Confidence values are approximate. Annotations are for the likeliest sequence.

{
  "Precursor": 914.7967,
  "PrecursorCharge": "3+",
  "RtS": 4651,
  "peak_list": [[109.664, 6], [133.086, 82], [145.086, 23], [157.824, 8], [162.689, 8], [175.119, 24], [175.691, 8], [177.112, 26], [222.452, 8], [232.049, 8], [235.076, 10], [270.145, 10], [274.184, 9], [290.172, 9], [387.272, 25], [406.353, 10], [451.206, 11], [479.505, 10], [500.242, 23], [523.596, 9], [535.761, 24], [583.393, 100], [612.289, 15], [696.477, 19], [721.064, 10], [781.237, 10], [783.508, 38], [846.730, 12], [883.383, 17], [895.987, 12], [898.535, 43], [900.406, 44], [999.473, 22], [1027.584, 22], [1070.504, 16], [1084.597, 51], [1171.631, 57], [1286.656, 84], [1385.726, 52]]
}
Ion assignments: y1 +R at 175.119, y2 +V at 274.184, y3 +L at 387.272, y5 +PV at 583.393, y6 +L at 696.477, y7 +S at 783.508, y8 +D at 898.535, y9 +E at 1027.584, y10 +G at 1084.597, y11 +S at 1171.631, y12 +D at 1286.656, y13 +V at 1385.726, b8 at 900.406, b9 +V at 999.473, b10 +A at 1070.504, b8-NH3 at 883.383
Candidate: VSVEENNQVASTVVDSGEDSLPVLVR
How sure: very strong, 99%
Could also be: none close
Monoisotopic mass: 2741.3719 Da
Mass error: -1.3 ppm
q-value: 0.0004

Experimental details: Origin (species): Streptococcus pneumoniae. Recorded for this sample: strain: CCUG 17113; material: intact cells (surface-shaved peptides); medium: Columbia agar with 5% horse blood; time: 18 h (stationary phase); extract: trypsin surface shaving; method: Orbitrap Fusion Lumos, DDA. Proteolytic enzyme: trypsin.